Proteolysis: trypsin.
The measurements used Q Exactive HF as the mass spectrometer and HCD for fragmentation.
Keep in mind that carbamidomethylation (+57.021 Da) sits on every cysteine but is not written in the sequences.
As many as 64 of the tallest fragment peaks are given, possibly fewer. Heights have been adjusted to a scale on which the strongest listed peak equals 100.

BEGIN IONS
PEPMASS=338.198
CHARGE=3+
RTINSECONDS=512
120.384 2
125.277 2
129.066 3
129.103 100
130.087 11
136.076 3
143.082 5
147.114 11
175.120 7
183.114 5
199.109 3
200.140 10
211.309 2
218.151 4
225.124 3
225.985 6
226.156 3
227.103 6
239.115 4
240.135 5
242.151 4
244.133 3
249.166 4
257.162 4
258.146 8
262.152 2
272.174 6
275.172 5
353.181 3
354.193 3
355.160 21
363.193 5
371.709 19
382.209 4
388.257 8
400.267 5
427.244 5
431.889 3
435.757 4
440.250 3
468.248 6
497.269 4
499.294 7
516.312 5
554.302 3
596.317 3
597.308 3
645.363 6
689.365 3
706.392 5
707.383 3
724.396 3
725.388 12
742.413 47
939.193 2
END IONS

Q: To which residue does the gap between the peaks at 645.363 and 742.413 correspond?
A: The gap amounts to 97.050; the matching residue is proline (P) at residue mass 97.053.

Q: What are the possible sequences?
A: AAKPEQIQK (99%)

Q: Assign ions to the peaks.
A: 129.103 y1-H2O | 742.413 y6 | 355.160 int. PEQ | 371.709 y6++ | 725.388 y6-NH3 | 147.114 y1 | 130.087 y1-NH3 | 258.146 y2-NH3 | 388.257 y3 | 499.294 y4-NH3 | 468.248 int. PEQI | 645.363 y5 | 143.082 b2 | 240.135 b5-H2O++ | 363.193 y6-NH3++ | 275.172 y2 | 427.244 y7-NH3++ | 516.312 y4 | 497.269 b5 | 257.162 y2-H2O | 435.757 y7++ | 724.396 y6-H2O